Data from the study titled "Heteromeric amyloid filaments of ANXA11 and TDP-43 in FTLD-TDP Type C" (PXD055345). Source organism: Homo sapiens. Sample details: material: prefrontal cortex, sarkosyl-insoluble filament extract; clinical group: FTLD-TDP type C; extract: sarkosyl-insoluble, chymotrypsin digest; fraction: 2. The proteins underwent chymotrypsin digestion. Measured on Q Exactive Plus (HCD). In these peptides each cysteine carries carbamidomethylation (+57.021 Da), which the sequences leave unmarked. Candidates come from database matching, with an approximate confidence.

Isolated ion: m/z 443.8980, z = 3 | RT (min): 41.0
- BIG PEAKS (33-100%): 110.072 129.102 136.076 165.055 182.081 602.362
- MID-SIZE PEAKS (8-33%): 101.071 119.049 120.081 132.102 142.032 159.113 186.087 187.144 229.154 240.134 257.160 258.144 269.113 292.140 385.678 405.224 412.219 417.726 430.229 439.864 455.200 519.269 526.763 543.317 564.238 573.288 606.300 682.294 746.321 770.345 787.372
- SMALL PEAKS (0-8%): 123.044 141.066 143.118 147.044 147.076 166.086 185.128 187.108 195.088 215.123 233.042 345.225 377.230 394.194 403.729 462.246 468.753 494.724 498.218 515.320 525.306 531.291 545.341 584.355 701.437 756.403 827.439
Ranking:
- KEATIPGHLNSY (prob. 99%)
Elemental formula: C59H92N16O19 | Calculated monoisotopic mass: 1328.6725 Da | Mass error: -0.2 ppm | Intensity explained: 43% | Backbone bonds with an ion: 6 of 11 | Protein match: Fibronectin (FN1, P02751) | Location: 655-666 | Observed mass: 1328.672 Da | Stretches of unproven order: K1-E2, A3-T4, P6-H8, L9-N10
Ion assignments: 136.076 [imm(Y)], 182.081 [y(1)], 110.072 [imm(H)], 412.219 [b(4)-H2O], 430.229 [b(4)], 292.140 [PGH internal], 787.372 [y(7)], 405.224 [IPGH internal], 240.134 [b(2)-H2O], 417.726 [b(8)²⁺], 519.269 [PGHLN internal], 606.300 [PGHLNS internal], 269.113 [y(2)], 770.345 [y(7)-NH3], 543.317 [b(5)], 258.144 [b(2)], 385.678 [y(7)-NH3²⁺], 525.306 [b(5)-H2O], 531.291 [b(10)²⁺], 515.320 [a(5)], 394.194 [y(7)²⁺]